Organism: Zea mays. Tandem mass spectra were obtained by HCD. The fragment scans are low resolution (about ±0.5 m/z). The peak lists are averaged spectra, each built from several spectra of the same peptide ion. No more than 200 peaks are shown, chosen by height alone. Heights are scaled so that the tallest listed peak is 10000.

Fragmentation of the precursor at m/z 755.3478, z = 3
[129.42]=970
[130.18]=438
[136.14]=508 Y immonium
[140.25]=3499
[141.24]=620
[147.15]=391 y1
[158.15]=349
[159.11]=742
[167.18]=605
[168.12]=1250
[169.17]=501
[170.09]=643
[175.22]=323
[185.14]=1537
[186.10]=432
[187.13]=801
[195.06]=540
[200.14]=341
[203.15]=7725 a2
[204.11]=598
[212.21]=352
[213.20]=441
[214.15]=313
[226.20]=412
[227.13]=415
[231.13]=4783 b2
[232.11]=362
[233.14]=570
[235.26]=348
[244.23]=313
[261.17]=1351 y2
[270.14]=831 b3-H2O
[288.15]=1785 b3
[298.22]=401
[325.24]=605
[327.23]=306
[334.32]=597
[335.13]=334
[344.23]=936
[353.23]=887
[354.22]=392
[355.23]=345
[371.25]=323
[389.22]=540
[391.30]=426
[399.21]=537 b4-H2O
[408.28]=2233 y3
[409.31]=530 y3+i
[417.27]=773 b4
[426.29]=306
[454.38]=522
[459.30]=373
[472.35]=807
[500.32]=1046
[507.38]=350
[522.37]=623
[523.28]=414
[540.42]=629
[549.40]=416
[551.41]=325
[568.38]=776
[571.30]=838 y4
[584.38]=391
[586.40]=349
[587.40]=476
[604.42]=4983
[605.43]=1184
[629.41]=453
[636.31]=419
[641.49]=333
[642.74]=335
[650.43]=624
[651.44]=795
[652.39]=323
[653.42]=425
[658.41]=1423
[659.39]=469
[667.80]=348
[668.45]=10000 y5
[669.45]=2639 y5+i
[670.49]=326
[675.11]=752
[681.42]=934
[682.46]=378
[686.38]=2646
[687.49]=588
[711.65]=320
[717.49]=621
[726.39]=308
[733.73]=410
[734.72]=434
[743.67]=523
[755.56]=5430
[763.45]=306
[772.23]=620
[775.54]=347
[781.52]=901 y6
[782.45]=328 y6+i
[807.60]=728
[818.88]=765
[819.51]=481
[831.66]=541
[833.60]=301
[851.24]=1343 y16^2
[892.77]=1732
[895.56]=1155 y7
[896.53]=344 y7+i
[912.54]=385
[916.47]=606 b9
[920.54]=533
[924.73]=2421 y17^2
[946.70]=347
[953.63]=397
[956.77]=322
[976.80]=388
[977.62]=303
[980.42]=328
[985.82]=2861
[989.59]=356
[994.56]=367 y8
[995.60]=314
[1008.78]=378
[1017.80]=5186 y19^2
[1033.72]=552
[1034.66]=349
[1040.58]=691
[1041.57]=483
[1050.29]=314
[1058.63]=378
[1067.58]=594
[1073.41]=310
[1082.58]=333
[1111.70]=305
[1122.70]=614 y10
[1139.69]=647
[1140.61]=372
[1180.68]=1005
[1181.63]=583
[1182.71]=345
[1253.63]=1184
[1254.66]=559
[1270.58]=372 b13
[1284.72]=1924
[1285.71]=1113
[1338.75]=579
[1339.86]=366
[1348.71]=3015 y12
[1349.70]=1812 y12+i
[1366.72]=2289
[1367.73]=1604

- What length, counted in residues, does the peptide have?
  Residues: 21.

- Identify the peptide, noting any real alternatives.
  * TEGEFSAGHPEGAVNIPYM(ox)NK	99%